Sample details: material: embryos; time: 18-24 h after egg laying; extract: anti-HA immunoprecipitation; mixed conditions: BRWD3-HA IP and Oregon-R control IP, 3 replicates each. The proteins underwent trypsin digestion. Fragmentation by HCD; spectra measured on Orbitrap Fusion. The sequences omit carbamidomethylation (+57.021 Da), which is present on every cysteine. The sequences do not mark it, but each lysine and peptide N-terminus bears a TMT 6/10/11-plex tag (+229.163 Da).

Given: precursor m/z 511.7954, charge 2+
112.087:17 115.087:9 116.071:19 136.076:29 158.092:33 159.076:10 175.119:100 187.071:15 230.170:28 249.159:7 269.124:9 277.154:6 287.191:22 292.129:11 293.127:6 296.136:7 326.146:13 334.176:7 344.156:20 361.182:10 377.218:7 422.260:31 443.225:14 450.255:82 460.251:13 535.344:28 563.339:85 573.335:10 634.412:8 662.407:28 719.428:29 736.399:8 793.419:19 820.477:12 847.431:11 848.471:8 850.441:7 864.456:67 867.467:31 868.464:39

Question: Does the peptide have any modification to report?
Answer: None.

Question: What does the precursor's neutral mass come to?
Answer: 1021.576 Da. Working: subtract the proton mass 1.00728 from the m/z, then multiply by 2.

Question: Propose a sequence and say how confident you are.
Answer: GYIVGER
Confidence in the match: firm

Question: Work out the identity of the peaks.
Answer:
mz,ion
175.119,y1
361.182,y3
460.251,y4
573.335,y5
736.399,y6
287.191,b1
450.255,b2
563.339,b3
662.407,b4
719.428,b5
848.471,b6
158.092,y1-NH3
344.156,y3-NH3
443.225,y4-NH3
422.260,a2
535.344,a3
634.412,a4
820.477,a6
159.076,int. GE-CO
187.071,int. GE
249.159,int. YI-CO
277.154,int. YI
112.087,immonium R-NH3
136.076,immonium Y
230.170,whole tag

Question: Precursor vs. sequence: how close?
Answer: The error is +0.3 ppm relative to the theoretical m/z of 511.7952.

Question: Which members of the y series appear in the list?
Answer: y1, y3, y4, y5 and y6.